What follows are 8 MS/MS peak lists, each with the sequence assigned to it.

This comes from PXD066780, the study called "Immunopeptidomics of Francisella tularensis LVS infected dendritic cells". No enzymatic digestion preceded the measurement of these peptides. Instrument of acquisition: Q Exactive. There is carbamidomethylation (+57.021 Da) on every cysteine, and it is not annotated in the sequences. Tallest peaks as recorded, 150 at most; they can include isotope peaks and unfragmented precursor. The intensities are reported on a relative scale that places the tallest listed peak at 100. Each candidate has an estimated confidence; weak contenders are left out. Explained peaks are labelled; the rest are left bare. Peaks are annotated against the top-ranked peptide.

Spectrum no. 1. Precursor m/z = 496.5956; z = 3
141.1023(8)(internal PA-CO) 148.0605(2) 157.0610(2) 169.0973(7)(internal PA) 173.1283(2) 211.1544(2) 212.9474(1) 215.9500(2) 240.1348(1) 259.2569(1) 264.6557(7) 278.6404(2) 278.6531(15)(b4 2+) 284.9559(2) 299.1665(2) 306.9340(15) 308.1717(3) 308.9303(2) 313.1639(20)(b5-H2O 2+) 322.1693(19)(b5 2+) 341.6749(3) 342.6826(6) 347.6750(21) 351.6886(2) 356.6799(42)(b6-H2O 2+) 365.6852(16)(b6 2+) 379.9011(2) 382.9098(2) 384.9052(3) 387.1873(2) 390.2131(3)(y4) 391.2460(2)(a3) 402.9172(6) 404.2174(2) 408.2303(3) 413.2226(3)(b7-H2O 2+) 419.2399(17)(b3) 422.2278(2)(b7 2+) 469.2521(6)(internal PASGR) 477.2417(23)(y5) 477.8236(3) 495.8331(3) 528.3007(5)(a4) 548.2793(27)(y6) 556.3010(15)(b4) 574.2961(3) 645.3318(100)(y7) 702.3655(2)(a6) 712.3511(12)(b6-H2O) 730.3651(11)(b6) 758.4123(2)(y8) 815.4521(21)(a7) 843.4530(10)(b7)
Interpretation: RVYHSSLPASGRSA
Probability: 99%
Mods: none; Monoisotopic mass: 1486.7641 Da

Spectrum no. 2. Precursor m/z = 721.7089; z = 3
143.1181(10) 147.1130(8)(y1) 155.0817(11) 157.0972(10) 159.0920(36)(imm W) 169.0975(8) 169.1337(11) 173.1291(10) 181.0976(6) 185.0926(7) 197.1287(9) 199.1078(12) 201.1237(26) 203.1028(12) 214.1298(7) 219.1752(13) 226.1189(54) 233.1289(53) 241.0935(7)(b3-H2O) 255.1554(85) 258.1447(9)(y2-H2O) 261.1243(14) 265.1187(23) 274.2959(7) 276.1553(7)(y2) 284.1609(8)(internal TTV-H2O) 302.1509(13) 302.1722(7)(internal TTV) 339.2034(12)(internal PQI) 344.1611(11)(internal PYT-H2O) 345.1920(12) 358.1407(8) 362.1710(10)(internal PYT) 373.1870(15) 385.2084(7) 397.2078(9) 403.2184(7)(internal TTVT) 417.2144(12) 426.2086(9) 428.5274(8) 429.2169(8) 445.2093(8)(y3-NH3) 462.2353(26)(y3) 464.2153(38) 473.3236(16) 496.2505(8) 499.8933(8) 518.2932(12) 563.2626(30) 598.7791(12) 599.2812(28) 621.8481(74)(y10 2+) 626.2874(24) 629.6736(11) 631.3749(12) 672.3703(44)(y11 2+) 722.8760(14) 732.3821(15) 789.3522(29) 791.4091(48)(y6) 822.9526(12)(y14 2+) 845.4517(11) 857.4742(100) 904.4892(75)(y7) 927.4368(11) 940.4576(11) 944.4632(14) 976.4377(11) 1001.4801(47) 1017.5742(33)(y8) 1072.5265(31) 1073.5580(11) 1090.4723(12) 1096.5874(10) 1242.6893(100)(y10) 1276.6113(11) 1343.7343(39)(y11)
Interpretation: GSNPYTTVTPQIINSKWEK
Probability: 99%
Mods: none; Monoisotopic mass: 2162.1008 Da

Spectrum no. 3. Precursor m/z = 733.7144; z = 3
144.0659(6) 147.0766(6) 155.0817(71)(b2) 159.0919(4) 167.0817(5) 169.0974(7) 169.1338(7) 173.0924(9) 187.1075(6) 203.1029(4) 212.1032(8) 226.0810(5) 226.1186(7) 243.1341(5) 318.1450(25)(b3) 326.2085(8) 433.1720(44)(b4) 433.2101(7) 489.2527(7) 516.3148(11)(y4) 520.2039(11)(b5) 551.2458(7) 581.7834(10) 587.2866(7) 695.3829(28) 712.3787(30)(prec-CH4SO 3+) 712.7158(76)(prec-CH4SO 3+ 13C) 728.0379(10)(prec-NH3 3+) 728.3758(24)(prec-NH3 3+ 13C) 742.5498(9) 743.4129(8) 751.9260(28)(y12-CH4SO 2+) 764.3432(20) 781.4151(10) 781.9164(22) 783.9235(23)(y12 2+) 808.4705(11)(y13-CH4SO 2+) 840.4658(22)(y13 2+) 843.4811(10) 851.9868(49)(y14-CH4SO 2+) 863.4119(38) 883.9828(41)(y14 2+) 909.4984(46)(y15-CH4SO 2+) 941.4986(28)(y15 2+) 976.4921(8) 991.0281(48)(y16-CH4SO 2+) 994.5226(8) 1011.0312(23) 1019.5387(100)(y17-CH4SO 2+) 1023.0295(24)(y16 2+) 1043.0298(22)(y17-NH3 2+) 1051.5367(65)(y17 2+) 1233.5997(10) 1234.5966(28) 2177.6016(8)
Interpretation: PGYDSIIYRM[Oxidation]TNQKIRID
Probability: 90%
Mods: oxidation on M10; Monoisotopic mass: 2198.1154 Da

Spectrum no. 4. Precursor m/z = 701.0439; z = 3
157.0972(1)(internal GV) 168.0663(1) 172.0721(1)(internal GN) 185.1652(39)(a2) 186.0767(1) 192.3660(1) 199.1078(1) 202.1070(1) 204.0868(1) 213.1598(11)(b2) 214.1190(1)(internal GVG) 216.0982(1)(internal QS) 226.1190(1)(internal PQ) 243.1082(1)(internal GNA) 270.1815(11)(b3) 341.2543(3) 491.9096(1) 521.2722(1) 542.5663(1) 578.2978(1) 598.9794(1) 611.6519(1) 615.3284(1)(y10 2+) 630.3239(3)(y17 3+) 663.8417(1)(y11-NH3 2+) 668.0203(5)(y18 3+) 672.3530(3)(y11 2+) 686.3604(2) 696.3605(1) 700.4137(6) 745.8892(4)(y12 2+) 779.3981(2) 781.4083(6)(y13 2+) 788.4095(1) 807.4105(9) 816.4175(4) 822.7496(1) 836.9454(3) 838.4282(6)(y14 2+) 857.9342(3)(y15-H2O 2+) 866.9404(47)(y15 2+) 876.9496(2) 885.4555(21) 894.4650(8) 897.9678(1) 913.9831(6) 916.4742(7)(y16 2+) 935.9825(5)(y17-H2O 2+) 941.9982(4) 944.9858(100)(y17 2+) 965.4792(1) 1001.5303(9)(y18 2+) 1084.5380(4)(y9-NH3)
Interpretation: VIGVGNAFNKPQSRRELDT
Probability: 90%
Mods: none; Monoisotopic mass: 2100.1076 Da

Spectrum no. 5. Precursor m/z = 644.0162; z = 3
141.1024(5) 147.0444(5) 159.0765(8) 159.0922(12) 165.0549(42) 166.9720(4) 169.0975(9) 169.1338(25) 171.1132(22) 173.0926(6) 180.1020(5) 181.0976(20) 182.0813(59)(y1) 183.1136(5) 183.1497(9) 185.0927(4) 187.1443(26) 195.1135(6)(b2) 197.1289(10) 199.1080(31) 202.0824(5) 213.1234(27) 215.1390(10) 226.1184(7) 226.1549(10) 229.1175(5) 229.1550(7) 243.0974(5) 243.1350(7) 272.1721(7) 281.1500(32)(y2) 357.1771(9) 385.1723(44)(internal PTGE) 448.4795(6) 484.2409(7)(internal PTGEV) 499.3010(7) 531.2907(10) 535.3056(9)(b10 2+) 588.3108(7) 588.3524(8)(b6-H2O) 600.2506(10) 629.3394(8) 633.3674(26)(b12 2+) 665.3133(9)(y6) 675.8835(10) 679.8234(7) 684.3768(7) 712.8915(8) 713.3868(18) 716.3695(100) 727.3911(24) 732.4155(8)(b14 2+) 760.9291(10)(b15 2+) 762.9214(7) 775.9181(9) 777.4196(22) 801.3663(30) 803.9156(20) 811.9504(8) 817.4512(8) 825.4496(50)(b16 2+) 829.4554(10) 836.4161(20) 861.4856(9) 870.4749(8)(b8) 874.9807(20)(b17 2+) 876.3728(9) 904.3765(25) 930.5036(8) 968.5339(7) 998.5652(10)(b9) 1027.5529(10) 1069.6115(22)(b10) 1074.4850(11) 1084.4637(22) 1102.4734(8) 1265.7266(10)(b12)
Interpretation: PPSPKVTYKAPVPTGEVY
Probability: 99%
Mods: none; Monoisotopic mass: 1929.0248 Da

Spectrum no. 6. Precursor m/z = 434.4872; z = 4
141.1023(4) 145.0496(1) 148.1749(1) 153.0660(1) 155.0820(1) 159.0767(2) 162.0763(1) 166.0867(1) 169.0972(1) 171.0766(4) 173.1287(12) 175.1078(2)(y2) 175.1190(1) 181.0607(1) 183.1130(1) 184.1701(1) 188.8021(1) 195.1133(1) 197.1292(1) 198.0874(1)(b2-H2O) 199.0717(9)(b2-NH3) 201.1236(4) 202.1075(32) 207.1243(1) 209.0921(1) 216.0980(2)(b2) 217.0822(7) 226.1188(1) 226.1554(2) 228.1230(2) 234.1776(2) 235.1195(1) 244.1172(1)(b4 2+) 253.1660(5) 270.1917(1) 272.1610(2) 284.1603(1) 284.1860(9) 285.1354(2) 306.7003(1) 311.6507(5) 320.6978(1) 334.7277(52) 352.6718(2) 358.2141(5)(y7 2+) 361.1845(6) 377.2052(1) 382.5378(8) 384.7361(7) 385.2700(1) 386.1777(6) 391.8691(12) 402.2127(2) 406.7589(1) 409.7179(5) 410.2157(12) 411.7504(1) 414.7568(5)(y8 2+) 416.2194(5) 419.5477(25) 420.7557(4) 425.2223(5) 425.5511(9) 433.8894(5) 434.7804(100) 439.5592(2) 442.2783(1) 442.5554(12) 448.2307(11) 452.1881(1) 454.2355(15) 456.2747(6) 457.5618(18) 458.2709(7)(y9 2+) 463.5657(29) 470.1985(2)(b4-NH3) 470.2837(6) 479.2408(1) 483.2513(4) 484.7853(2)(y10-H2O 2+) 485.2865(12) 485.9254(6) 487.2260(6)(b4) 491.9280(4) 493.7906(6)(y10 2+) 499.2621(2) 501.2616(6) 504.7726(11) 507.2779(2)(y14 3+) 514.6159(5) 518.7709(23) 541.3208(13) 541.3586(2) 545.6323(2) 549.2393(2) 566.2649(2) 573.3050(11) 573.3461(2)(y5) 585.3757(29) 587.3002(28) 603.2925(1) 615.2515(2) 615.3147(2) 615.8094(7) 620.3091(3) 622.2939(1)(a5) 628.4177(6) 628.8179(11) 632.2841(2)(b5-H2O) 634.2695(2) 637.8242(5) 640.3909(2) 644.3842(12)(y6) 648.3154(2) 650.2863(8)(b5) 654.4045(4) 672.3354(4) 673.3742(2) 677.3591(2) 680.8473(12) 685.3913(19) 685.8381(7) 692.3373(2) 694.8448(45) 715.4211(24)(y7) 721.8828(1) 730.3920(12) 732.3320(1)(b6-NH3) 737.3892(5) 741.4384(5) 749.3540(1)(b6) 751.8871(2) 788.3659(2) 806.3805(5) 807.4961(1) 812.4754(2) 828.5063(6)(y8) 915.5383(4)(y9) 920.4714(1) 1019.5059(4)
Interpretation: TNDRYVASLAARNKVG
Probability: 90%
Mods: none; Monoisotopic mass: 1733.9173 Da

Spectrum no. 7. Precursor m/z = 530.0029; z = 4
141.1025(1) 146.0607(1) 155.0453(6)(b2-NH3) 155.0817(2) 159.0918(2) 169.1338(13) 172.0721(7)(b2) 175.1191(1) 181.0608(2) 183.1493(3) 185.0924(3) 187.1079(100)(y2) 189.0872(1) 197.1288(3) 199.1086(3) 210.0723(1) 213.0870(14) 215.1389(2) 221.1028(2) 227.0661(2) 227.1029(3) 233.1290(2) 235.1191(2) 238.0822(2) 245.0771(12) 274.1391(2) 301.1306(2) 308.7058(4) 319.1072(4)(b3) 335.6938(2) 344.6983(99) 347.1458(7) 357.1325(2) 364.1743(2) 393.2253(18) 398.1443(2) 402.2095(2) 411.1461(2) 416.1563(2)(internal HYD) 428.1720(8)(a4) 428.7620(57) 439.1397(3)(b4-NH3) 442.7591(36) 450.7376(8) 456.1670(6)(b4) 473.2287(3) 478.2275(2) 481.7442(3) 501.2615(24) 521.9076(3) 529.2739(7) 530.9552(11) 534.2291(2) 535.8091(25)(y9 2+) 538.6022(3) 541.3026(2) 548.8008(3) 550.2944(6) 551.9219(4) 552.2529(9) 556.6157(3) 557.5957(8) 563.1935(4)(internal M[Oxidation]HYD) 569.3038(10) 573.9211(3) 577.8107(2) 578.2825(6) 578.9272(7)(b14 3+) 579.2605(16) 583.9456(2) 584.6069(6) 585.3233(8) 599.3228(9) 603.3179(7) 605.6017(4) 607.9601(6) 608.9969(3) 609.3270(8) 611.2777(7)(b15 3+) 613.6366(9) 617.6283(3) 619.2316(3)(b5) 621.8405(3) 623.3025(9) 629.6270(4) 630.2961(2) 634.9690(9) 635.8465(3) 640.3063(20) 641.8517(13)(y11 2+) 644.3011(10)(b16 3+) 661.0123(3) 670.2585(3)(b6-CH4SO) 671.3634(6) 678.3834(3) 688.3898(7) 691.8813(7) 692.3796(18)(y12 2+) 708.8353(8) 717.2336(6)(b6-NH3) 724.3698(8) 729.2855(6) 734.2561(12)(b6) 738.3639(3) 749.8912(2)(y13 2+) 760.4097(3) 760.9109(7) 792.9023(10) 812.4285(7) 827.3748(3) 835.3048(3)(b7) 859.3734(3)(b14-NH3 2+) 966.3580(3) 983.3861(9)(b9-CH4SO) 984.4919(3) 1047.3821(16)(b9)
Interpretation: GNM[Oxidation]HYDTPDIRRFDPVPA
Probability: 99%
Mods: oxidation on M3; Monoisotopic mass: 2115.9796 Da

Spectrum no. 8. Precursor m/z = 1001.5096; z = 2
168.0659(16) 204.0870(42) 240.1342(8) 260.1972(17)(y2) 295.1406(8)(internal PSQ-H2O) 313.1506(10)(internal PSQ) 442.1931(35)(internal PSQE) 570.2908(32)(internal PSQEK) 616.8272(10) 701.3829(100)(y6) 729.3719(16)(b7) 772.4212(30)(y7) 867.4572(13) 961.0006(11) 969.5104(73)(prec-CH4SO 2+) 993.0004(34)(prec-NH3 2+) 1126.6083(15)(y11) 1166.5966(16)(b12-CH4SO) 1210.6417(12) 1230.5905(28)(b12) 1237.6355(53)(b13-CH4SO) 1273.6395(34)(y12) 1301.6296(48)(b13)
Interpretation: GPDGRFVM[Oxidation]GPTVAPSQEKL
Probability: 90%
Mods: oxidation on M8; Monoisotopic mass: 2000.9990 Da